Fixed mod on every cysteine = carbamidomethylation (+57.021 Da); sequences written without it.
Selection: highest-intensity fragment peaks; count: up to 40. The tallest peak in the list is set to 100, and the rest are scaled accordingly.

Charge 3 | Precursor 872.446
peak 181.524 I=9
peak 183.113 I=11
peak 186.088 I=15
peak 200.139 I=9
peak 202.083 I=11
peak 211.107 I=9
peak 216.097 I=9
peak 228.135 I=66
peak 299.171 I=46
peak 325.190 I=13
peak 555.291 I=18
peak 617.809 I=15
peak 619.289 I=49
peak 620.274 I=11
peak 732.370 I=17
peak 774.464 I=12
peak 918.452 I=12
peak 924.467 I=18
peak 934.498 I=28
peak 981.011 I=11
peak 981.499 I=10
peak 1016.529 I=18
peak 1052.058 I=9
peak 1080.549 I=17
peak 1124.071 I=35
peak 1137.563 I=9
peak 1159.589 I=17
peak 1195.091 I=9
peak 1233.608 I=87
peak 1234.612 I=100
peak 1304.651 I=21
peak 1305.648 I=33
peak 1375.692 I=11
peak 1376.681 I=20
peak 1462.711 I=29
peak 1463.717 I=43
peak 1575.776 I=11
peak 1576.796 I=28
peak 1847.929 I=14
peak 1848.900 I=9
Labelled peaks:
- y7, 774.464
- y8, 934.498
- y11, 1233.608
- y12, 1304.651
- y13, 1375.692
- y14, 1462.711
- y15, 1575.776
- b2, 228.135
- b3, 299.171
- b2-NH3, 211.107
- a2, 200.139
- internal ASG, 216.097
- y11 isotope, 1234.612
- y12 isotope, 1305.648
- y14 isotope, 1463.717
Assignment: LNAASGAALGDVISAAPSDCPFGGLRK (0.90)
Modifications: only the fixed ones
Chemical formula: C112H183N33O37S
Explained intensity: 56%
Species: Toxoplasma gondii
Measured neutral mass: 2614.316 Da

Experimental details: This sample is of Toxoplasma gondii ME49 origin. Recorded for this sample: strain: ME49; extract: in-gel tryptic digest. Digestion protease: trypsin. The data come from Orbitrap Eclipse.